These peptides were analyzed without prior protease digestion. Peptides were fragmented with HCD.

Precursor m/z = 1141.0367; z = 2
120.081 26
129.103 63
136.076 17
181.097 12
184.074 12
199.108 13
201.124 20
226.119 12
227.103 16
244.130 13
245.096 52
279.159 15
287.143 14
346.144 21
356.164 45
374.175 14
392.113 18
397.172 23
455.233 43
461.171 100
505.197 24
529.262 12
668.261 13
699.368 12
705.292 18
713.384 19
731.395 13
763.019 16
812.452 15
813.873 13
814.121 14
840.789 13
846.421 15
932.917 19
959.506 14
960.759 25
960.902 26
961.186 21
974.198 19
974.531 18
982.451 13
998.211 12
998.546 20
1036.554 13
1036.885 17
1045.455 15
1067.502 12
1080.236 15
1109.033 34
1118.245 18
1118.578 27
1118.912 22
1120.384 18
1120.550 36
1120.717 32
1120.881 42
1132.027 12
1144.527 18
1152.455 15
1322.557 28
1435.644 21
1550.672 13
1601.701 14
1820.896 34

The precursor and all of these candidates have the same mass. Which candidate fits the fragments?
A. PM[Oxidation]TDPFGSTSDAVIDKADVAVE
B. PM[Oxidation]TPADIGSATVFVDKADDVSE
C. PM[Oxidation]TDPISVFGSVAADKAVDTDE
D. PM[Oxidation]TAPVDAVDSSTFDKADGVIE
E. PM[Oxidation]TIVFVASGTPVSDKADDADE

A
Totals of matched b and y ions: 15 for A, 3 for B, 5 for C, 8 for D and 4 for E.

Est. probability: 0.99
What each peak is:
mz,ion
120.081,F immonium
181.097,b2-CH4SO
245.096,b2
346.144,b3
397.172,b4-CH4SO
461.171,b4
705.292,b6
713.384,y7-H2O
731.395,y7
846.421,y8
932.917,b18++
959.506,y9
982.451,b19++
1067.502,b21++
1109.033,p-CH4SO++
1132.027,p-H2O++
1152.455,b11
1322.557,b13
1435.644,b14
1550.672,b15
1820.896,y18